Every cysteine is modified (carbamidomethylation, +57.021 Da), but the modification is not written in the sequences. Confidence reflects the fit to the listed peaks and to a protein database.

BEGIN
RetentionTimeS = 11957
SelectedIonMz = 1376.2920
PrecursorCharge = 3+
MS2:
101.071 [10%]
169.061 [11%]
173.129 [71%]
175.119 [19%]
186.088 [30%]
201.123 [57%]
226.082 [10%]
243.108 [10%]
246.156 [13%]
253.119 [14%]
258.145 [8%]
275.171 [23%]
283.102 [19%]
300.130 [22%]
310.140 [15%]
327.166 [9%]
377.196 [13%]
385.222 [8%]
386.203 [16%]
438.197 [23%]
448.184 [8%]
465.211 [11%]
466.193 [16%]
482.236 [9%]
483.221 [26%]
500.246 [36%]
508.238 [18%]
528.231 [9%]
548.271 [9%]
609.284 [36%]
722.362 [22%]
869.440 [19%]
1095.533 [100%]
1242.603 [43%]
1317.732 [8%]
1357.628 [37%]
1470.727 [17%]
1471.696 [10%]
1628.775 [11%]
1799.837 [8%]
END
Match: no reliable match

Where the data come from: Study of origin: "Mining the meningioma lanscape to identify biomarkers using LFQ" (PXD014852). Derived from Homo sapiens. Protease: trypsin. MS/MS on Q Exactive, fragmentation by HCD.